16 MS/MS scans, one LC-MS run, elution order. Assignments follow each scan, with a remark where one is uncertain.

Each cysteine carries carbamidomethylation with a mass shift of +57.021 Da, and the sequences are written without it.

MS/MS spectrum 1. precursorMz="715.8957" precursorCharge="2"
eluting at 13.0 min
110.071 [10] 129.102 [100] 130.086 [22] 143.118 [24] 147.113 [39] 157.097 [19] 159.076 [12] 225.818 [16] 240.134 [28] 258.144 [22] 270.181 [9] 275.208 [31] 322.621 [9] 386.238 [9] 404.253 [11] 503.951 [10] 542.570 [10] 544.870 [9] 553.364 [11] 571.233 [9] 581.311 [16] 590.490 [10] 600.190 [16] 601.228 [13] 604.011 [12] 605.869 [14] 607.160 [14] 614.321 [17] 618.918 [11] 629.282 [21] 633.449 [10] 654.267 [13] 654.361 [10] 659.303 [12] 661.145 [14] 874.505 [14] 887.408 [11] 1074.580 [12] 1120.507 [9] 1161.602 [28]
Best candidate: VGISAENKEVEKK, probability 99%
Calculated mass: 1429.7777 Da | Share of listed intensity explained: 54% | Neutral mass: 1429.777 Da | Residues whose order the peaks leave open: V1-G2, A5-E6, N7-V10
Matched peaks:
a2: 129.10
y1-NH3: 130.09
y1: 147.11
b2: 157.10
internal SA: 159.08
internal KE-H2O: 240.13
internal KE: 258.14
b3: 270.18
y2: 275.21
y3-H2O: 386.24
y3: 404.25
y10^2: 581.31
y7: 874.51
y9: 1074.58
y10: 1161.60

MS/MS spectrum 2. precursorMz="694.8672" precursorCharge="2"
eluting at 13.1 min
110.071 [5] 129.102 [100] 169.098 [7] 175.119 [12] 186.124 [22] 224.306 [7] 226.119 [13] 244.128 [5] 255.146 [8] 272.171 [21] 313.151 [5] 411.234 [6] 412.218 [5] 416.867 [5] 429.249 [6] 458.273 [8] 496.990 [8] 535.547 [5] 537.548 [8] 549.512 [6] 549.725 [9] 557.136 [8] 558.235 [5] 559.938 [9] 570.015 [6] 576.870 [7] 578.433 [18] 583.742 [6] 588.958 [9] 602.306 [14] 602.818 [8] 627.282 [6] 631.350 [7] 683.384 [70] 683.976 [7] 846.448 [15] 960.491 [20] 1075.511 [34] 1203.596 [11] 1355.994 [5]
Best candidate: GKKDNYPQSVPR, probability 99%
Calculated mass: 1387.7208 Da | Share of listed intensity explained: 51% | Neutral mass: 1387.720 Da | Residues whose order the peaks leave open: G1-K2, P7-Q8, S9-V10
Matched peaks:
b2-NH3: 169.10
y1: 175.12
b2: 186.12
internal PQ: 226.12
internal KD: 244.13
y2-NH3: 255.15
y2: 272.17
internal PQS: 313.15
b4-H2O: 411.23
b4-NH3: 412.22
b4: 429.25
y4: 458.27
y10^2: 602.31
y6: 683.38
y7: 846.45
y8: 960.49
y9: 1075.51

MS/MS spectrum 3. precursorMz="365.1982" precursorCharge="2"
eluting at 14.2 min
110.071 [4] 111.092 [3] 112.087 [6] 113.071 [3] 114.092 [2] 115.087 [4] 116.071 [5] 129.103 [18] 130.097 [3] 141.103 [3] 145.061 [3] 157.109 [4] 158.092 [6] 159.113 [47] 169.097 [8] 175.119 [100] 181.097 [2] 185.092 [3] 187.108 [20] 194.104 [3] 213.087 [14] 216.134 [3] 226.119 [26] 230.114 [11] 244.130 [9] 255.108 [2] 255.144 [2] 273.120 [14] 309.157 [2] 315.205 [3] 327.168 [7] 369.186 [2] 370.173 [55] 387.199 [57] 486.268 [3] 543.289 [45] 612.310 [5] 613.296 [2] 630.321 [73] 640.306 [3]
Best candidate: VSGVPDR, probability 99%
Calculated mass: 728.3817 Da | Share of listed intensity explained: 86% | Neutral mass: 728.382 Da | Residues whose order the peaks leave open: P5-D6
Matched peaks:
imm. R-NH3: 112.09
internal SG: 145.06
y1-H2O: 157.11
y1-NH3: 158.09
a2: 159.11
b2-H2O: 169.10
y1: 175.12
internal PD-CO: 185.09
b2: 187.11
internal PD: 213.09
a3: 216.13
b3-H2O: 226.12
b3: 244.13
y2-NH3: 273.12
y3-H2O: 369.19
y3-NH3: 370.17
y3: 387.20
y4: 486.27
y5: 543.29
y6-H2O: 612.31
y6-NH3: 613.30
y6: 630.32

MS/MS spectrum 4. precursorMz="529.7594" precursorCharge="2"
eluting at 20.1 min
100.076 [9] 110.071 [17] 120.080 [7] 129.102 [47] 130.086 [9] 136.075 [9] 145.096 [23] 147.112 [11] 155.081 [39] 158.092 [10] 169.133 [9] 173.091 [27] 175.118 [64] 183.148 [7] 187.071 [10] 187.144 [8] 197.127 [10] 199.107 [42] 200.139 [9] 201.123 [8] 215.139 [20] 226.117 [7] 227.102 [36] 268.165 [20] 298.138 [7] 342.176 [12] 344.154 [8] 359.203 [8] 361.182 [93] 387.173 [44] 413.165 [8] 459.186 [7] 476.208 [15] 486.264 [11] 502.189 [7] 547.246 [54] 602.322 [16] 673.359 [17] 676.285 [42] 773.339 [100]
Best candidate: ATLPEADGER, probability 99%
Calculated mass: 1057.5040 Da | Share of listed intensity explained: 76% | Neutral mass: 1057.504 Da | Residues whose order the peaks leave open: A1-T2, G8-E9
Matched peaks:
a2: 145.10
b2-H2O: 155.08
y1-NH3: 158.09
b2: 173.09
y1: 175.12
internal AD: 187.07
internal TL-CO: 187.14
internal TL-H2O: 197.13
internal PE-CO: 199.11
internal TL: 215.14
internal PE: 227.10
b3-H2O: 268.17
internal PEA: 298.14
y3-NH3: 344.15
y3: 361.18
y7^2: 387.17
internal PEAD: 413.17
y4-NH3: 459.19
y4: 476.21
y5: 547.25
y6: 676.29
y7: 773.34

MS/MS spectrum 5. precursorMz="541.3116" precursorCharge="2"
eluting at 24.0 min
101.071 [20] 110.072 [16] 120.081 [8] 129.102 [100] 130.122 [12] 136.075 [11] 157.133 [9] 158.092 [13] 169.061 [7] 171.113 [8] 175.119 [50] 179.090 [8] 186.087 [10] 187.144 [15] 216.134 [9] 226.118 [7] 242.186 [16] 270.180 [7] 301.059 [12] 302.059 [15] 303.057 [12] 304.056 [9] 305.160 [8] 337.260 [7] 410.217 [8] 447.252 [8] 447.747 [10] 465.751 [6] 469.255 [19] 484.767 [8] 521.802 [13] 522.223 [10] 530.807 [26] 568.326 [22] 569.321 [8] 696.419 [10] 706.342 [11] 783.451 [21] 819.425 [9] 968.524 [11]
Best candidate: IGQSKVFFR, probability 99%
Calculated mass: 1080.6080 Da | Share of listed intensity explained: 37% | Neutral mass: 1080.609 Da | Residues whose order the peaks leave open: none
Matched peaks:
imm. Q: 101.07
imm. F: 120.08
y1-NH3: 158.09
b2: 171.11
y1: 175.12
y2-NH3: 305.16
y7-H2O^2: 447.25
y7-NH3^2: 447.75
y3: 469.26
y8^2: 484.77
y4: 568.33
y5: 696.42
y6: 783.45
y8: 968.52

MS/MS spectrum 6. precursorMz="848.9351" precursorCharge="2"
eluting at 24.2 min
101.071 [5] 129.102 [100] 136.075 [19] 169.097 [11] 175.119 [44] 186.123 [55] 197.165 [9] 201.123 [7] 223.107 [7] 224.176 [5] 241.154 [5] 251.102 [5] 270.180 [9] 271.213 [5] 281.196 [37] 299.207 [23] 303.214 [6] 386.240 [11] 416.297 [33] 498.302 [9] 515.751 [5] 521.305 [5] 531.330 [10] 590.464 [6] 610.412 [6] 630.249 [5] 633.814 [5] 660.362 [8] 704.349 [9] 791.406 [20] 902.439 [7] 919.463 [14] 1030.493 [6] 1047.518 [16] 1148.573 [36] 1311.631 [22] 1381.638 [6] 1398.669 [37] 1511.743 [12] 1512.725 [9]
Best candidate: GKLSYTQQMEDLKR, probability 99%
Calculated mass: 1695.8614 Da | Share of listed intensity explained: 72% | Neutral mass: 1695.856 Da | Residues whose order the peaks leave open: G1-K2
Matched peaks:
imm. Q: 101.07
imm. Y: 136.08
b2-NH3: 169.10
y1: 175.12
b2: 186.12
internal LS: 201.12
internal SY-CO: 223.11
internal SY: 251.10
a3: 271.21
b3-H2O: 281.20
b3: 299.21
y2: 303.21
b4: 386.24
y3: 416.30
y8-NH3^2: 515.75
y4: 531.33
y5: 660.36
y6: 791.41
y7-NH3: 902.44
y7: 919.46
y8-NH3: 1030.49
y8: 1047.52
y9: 1148.57
y10: 1311.63
y11-NH3: 1381.64
y11: 1398.67
y12: 1511.74

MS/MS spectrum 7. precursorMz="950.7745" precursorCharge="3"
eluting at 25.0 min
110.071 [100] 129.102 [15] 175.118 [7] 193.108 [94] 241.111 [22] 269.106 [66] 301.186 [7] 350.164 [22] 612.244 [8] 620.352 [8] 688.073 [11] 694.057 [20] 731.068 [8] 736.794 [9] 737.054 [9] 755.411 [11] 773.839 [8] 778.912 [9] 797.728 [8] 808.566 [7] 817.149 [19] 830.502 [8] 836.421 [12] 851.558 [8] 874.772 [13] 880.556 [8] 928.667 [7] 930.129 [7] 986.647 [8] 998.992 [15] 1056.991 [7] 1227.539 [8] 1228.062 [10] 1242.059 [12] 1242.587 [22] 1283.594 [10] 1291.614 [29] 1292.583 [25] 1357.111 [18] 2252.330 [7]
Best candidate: HMVNEEDENQDRETVFKEYRPGK, probability 90%
Calculated mass: 2849.3039 Da | Share of listed intensity explained: 44% | Neutral mass: 2849.302 Da | Residues whose order the peaks leave open: N4-D11, R12-E18, Y19-R20, P21-K23
Matched peaks:
imm. H: 110.07
y1-H2O: 129.10
a2: 241.11
b2: 269.11
y3: 301.19
b3-H2O: 350.16
y5: 620.35
y12^2: 755.41
y20^2: 1242.06
y21^2: 1291.61
y22^2: 1357.11

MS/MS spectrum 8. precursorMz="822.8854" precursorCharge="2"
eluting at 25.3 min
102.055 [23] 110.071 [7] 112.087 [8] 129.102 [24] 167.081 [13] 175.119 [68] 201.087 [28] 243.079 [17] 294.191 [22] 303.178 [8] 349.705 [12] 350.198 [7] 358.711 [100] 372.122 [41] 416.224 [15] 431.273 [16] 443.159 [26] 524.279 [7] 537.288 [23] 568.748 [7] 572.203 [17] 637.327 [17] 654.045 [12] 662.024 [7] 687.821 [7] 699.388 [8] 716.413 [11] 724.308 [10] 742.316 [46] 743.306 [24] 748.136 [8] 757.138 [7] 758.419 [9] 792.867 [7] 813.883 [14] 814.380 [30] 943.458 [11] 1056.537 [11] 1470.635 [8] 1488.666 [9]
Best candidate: REDQTNSDELPGQR, probability 90%
Calculated mass: 1643.7499 Da | Share of listed intensity explained: 24% | Neutral mass: 1643.756 Da | Residues whose order the peaks leave open: E2-D8, E9-G12
Matched peaks:
imm. E: 102.06
imm. R-NH3: 112.09
y1: 175.12
y2: 303.18
y6: 699.39
parent-H2O^2: 813.88
parent-NH3^2: 814.38
b13: 1470.64
y13: 1488.67

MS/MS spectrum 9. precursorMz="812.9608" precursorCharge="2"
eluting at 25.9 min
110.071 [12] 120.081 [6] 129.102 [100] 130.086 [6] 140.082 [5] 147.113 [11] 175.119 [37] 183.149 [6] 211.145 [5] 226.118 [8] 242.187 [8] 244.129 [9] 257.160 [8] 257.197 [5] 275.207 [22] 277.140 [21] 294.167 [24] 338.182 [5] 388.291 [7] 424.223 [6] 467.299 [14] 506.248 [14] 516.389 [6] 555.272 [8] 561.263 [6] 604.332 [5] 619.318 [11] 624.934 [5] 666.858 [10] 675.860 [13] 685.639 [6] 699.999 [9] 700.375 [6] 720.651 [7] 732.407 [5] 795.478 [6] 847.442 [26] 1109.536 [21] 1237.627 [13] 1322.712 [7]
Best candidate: HRPDLIDFDKLKK, probability 99%
Calculated mass: 1623.9097 Da | Share of listed intensity explained: 71% | Neutral mass: 1623.907 Da | Residues whose order the peaks leave open: H1-R2, P3-D4, F8-D9
Matched peaks:
imm. H: 110.07
imm. F: 120.08
y1-H2O: 129.10
y1-NH3: 130.09
y1: 147.11
internal KL: 242.19
internal DK: 244.13
y2-H2O: 257.20
y2: 275.21
b2-NH3: 277.14
b2: 294.17
y3: 388.29
b7^2: 424.22
b4: 506.25
y4: 516.39
b9^2: 555.27
b10^2: 619.32
b11-H2O^2: 666.86
b11^2: 675.86
b6: 732.41
b7: 847.44
b9: 1109.54
b10: 1237.63

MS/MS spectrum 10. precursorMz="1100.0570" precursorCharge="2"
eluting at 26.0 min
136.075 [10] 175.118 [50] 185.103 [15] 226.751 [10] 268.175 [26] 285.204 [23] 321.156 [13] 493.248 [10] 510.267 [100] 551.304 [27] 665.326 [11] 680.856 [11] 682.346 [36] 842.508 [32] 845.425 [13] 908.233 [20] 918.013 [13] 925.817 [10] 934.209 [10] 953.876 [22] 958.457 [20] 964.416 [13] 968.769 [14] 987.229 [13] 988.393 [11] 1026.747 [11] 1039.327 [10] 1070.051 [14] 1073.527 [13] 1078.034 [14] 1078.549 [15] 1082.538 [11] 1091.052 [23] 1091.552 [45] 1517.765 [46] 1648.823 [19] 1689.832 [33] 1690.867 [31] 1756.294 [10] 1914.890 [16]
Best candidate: KRHEMPPHIYAITDTAYR, probability 90%
Calculated mass: 2198.1055 Da | Share of listed intensity explained: 62% | Neutral mass: 2198.099 Da | Residues whose order the peaks leave open: K1-R2, H3-E4, P6-I9, Y10-A11, I12-D14, T15-Y17
Matched peaks:
imm. Y: 136.08
y1: 175.12
b2-NH3: 268.18
b2: 285.20
y2-NH3: 321.16
y4-NH3: 493.25
y4: 510.27
b4: 551.30
b5-NH3: 665.33
b11^2: 680.86
b5: 682.35
b14^2: 845.43
y9: 1073.53
parent-H2O^2: 1091.05
parent-NH3^2: 1091.55
y13: 1517.77
y14: 1648.82
b14: 1689.83
y16: 1914.89

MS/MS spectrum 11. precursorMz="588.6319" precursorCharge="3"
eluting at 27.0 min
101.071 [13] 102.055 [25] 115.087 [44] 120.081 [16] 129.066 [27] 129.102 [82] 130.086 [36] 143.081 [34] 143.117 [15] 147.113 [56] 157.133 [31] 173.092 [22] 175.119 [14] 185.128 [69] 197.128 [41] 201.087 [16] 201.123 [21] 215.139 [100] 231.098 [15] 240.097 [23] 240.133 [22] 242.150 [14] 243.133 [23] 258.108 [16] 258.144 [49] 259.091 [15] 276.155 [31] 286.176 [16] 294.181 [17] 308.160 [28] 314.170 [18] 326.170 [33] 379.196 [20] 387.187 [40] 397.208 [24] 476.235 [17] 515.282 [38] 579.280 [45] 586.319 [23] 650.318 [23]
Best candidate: AAVEQLTEEQKNEFK, probability 90%
Calculated mass: 1762.8737 Da | Share of listed intensity explained: 28% | Neutral mass: 1762.874 Da | Residues whose order the peaks leave open: E4-E13
Matched peaks:
imm. Q: 101.07
imm. E: 102.06
a2: 115.09
imm. F: 120.08
y1-H2O: 129.10
y1-NH3: 130.09
b2: 143.08
y1: 147.11
b3: 242.15
y2: 294.18

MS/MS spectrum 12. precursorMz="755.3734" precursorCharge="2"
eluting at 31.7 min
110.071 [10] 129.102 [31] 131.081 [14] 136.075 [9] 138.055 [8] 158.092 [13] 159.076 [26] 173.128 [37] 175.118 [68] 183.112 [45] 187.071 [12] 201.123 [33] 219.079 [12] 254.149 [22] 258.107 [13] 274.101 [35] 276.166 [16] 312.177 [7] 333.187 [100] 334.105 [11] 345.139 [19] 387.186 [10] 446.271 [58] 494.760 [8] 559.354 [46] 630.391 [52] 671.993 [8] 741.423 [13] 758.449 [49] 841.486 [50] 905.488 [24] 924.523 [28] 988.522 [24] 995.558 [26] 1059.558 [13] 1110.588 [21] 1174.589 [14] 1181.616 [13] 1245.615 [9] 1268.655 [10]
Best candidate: ISADAM[Oxidation]M[Oxidation]QALLGTR, probability 99%
Calculated mass: 1508.7327 Da | Share of listed intensity explained: 82% | Neutral mass: 1508.732 Da | Residues whose order the peaks leave open: I1-S2, A3-D4, A5-M6
Matched peaks:
internal SA-CO: 131.08
y1-NH3: 158.09
internal SA: 159.08
a2: 173.13
y1: 175.12
b2-H2O: 183.11
internal AD: 187.07
b2: 201.12
internal AM[Oxidation]: 219.08
b3-H2O: 254.15
internal ADA: 258.11
internal SAD: 274.10
y2: 276.17
y3: 333.19
internal DAM[Oxidation]: 334.11
internal SADA: 345.14
b4: 387.19
y4: 446.27
y5: 559.35
y6: 630.39
y7-NH3: 741.42
y7: 758.45
y8-CH4SO: 841.49
y8: 905.49
y9-CH4SO: 988.52
y10-CH4SO: 1059.56
y11-CH4SO: 1174.59
y12-CH4SO: 1245.62

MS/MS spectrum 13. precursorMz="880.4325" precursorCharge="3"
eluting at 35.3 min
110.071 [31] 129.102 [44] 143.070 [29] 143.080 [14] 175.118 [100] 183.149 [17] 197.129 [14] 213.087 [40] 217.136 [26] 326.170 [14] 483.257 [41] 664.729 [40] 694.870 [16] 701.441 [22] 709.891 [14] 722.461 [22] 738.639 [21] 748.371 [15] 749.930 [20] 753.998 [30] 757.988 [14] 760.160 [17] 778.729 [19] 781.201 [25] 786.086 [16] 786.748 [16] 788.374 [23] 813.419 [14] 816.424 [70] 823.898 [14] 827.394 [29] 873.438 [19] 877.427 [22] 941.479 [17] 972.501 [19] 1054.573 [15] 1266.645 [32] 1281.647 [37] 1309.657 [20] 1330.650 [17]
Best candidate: AASGRPEASPLGSGAPDLQEAM[Oxidation]QNLR, probability 60%; another sequence or form, probability 40%
Neutral mass: 2638.276 Da
Matched peaks:
b2: 143.08
y1: 175.12
b7-H2O^2: 326.17
internal PLGSGA: 483.26
y6: 748.37
y7-CH4SO: 813.42
b9: 827.39
b19-NH3^2: 873.44
y7: 877.43
y8-CH4SO: 941.48
y11-CH4SO: 1266.65
a15: 1281.65
b15: 1309.66
y11: 1330.65

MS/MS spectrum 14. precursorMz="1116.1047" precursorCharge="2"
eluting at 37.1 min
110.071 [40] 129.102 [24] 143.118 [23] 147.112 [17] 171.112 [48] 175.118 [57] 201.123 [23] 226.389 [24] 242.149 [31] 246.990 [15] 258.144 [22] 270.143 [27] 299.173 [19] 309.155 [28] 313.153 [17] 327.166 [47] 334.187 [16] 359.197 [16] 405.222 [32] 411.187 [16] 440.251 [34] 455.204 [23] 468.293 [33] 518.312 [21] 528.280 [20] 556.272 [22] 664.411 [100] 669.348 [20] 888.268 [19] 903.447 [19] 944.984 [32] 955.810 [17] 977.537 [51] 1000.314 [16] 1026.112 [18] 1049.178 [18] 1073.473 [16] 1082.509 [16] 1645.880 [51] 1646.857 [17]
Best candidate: AVSSLQPSQSGVLPTDPVHAIK, probability 90%
Calculated mass: 2230.1957 Da | Share of listed intensity explained: 57% | Neutral mass: 2230.195 Da | Residues whose order the peaks leave open: A1-V2, S4-Q6, P7-L13, P14-D16, P17-V18, H19-I21
Matched peaks:
imm. H: 110.07
y1-H2O: 129.10
a2: 143.12
y1: 147.11
b2: 171.11
internal SL: 201.12
internal LQ: 242.15
b3: 258.14
b4-H2O: 327.17
internal PVH: 334.19
internal PVHA: 405.22
internal PTDP: 411.19
b5-H2O: 440.25
y4: 468.29
internal PSQSGV: 556.27
y6: 664.41
y9: 977.54
y16: 1645.88

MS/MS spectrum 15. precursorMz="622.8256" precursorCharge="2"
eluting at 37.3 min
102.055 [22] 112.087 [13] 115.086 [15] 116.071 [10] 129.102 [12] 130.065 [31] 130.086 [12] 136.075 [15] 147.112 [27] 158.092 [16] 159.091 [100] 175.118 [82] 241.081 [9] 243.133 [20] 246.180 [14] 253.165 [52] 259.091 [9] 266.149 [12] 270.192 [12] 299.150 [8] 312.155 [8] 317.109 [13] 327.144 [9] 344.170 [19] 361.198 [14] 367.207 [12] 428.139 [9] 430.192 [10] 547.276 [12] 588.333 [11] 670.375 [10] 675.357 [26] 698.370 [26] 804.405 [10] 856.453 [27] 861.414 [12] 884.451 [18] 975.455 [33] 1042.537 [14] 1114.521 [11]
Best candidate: LRNWQWWR, probability 99%
Calculated mass: 1243.6363 Da | Share of listed intensity explained: 59% | Neutral mass: 1243.637 Da | Residues whose order the peaks leave open: L1-R2, W4-Q5
Matched peaks:
imm. R-NH3: 112.09
y1-NH3: 158.09
imm. W: 159.09
y1: 175.12
b2-NH3: 253.17
b2: 270.19
y2-NH3: 344.17
y2: 361.20
b3-NH3: 367.21
y3: 547.28
a5: 670.38
b5: 698.37
a6: 856.45
y5: 861.41
b6: 884.45
y6: 975.46
y7-NH3: 1114.52

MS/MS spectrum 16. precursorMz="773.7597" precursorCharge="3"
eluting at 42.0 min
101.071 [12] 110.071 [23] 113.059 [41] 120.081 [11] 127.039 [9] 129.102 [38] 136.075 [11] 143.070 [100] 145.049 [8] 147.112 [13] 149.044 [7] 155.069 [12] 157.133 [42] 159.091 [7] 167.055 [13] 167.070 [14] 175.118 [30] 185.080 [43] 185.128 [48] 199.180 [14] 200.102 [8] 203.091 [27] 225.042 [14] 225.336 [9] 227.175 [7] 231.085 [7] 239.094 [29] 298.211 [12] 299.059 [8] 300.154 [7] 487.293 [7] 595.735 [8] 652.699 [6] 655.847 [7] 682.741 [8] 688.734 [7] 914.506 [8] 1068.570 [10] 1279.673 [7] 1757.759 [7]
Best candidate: ALLADAQIMLDHLKNNAPSKR, probability 90%
Calculated mass: 2318.2529 Da | Share of listed intensity explained: 28% | Neutral mass: 2318.257 Da | Residues whose order the peaks leave open: A1-L2, A4-L10, D11-L13, K14-A17, P18-K20
Matched peaks:
imm. Q: 101.07
imm. H: 110.07
a2: 157.13
y1: 175.12
b2: 185.13
b3: 298.21
internal LAD: 300.15
y4: 487.29
y8: 914.51
y11: 1279.67

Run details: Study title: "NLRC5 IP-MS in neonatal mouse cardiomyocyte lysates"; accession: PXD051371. Taxon: Mus musculus. Neonatal mouse cardiomyocyte lysates were immunoprecipitated with an anti-NLRC5 antibody or control IgG to identify NLRC5-interacting proteins. Runs appear to come from two cell conditions, likely a negative control and NLRC5 overexpression. Proteins were subjected to digestion with trypsin. Fragment spectra were generated by HCD and measured on Q Exactive HF.